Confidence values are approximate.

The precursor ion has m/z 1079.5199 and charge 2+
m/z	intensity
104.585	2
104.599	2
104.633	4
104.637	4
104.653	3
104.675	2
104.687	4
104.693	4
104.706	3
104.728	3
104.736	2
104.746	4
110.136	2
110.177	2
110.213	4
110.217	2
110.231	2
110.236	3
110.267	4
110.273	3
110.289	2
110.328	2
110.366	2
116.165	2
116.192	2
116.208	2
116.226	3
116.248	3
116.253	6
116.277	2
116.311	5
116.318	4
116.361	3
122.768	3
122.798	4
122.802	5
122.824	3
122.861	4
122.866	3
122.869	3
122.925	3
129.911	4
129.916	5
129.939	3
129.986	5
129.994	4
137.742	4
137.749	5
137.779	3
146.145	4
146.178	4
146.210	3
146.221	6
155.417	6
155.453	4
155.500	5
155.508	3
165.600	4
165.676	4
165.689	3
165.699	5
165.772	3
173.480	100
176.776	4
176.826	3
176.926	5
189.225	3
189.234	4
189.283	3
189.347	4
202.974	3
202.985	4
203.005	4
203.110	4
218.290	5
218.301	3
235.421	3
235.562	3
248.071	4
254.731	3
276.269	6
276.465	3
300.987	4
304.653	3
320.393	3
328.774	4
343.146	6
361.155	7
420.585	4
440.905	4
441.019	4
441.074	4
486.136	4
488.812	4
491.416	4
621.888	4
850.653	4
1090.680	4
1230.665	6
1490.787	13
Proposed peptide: C(+57.02)SLFC(+57.02)PYGIDTAEITAIAR
Estimated confidence: 60%
Also possible: nothing close
Precursor neutral mass: 2157.025 Da
Peak identities: 248.07 is b2+, 343.15 is b3-H2O+, 361.16 is b3+, 1230.67 is y12+, 1490.79 is y14+

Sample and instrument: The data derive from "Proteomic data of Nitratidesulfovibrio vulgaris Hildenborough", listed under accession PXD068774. The analysed material came from Nitratidesulfovibrio vulgaris str. Hildenborough. Conditions of this sample: strain: Hildenborough DSM 644; material: whole cell pellet; treatment: no sulfamethoxazole; dose: 0 µM; medium: hydrogen, acetate, sulfate; time: day 31, late stationary phase; extract: tryptic digest of crude extract. Protein cleavage by trypsin. Instrument: Orbitrap Fusion (fragmentation by HCD).